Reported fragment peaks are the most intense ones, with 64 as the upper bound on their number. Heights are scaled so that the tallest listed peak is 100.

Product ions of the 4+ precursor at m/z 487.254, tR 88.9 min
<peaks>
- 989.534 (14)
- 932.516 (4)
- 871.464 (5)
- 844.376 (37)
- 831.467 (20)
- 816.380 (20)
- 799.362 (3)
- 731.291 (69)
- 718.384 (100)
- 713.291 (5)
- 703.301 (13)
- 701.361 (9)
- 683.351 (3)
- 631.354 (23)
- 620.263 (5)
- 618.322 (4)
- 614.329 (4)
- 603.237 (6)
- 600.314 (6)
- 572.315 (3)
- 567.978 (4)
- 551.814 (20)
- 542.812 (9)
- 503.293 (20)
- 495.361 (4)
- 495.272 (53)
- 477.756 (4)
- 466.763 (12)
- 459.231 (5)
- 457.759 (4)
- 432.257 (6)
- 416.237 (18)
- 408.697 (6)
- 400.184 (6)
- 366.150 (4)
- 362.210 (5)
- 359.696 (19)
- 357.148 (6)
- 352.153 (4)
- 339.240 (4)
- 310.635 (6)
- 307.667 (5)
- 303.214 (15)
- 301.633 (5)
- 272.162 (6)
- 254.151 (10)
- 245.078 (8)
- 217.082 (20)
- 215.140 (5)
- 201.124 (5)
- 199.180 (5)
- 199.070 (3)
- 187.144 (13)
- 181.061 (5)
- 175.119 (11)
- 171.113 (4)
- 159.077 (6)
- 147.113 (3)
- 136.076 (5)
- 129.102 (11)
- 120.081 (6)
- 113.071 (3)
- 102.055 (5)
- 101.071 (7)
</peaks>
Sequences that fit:
#1 DEDRSQILGTISQAEKR, probability 99%
Calculated mass: 1944.9865 Da | Backbone bonds with an ion: 13 of 16 | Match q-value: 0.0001 | Protein: COX3 mRNA-specific translational activator PET494 (PET494, P07390) | Residues the ladder does not order: D1-E2, D3-S5
Peak identities:
m/z 101.071: Imm-Q
m/z 102.055: Imm-E
m/z 159.077: int. GT
m/z 171.113: int. LG
m/z 175.119: y1
m/z 187.144: int. TI-CO
m/z 201.124: int. IS
m/z 215.140: int. TI
m/z 217.082: a2
m/z 245.078: b2
m/z 254.151: int. LGT-H2O
m/z 272.162: int. LGT
m/z 303.214: y2
m/z 307.667: y5-NH3++
m/z 357.148: b6-H2O++
m/z 359.696: y6++
m/z 366.150: b6++
m/z 416.237: y7++
m/z 432.257: y3
m/z 457.759: y8-H2O++
m/z 466.763: y8++
m/z 495.272: y9++
m/z 503.293: y4
m/z 542.812: y10-H2O++
m/z 551.814: y10++
m/z 567.978: y15+++
m/z 603.237: b5
m/z 614.329: y5-NH3
m/z 631.354: y5
m/z 701.361: y6-NH3
m/z 703.301: a6
m/z 713.291: b6-H2O
m/z 718.384: y6
m/z 731.291: b6
m/z 816.380: a7
m/z 831.467: y7
m/z 844.376: b7
m/z 932.516: y8
m/z 989.534: y9

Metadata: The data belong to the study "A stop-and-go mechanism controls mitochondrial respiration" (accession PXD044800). Derived from Saccharomyces cerevisiae. Proteolysis: trypsin. Measured on Orbitrap Exploris 480.